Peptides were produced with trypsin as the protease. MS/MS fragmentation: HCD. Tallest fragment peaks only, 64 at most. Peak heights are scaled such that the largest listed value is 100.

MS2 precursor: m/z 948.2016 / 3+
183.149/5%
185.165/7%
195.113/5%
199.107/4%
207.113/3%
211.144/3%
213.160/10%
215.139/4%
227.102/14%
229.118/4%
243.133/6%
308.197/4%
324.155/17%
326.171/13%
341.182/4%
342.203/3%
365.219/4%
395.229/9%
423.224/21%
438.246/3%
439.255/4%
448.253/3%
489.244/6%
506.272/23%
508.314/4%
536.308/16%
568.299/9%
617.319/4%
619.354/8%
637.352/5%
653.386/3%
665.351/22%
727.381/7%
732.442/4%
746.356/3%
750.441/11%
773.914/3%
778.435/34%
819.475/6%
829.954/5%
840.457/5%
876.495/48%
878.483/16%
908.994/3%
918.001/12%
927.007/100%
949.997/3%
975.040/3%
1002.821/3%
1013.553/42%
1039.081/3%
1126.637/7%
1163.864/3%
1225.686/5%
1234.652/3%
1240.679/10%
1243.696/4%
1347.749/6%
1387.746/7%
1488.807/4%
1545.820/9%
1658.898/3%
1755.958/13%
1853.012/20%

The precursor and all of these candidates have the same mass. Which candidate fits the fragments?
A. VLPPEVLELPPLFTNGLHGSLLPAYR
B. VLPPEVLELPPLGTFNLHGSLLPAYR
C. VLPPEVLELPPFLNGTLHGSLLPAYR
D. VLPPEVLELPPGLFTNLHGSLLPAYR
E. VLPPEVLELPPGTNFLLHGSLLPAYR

B - VLPPEVLELPPLGTFNLHGSLLPAYR.

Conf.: confident
Labelled peaks: int. LP-CO 183.149; a2 185.165; int. PP 195.113; int. PE-CO 199.107; int. LP 211.144; b2 213.160; int. LE-CO 215.139; int. PE 227.102; int. EV 229.118; int. LE 243.133; int. LPP 308.197; int. PPE 324.155; int. PEV 326.171; int. EVL 342.203; int. PPLG 365.219; int. PPEV 423.224; int. PEVL 439.255; y4-NH3 489.244; y4 506.272; a5 508.314; b5 536.308; int. PEVLE 568.299; y5 619.354; int. PPEVLE 665.351; y6 732.442; y7 819.475; y15(2+) 829.954; y8 876.495; y16(2+) 878.483; y17-H2O(2+) 918.001; y17(2+) 927.007; b18-H2O(2+) 975.040; y9 1013.553; y10 1126.637; y11 1240.679; y12 1387.746; y13 1488.807; y14 1545.820; y15 1658.898; y16 1755.958; y17 1853.012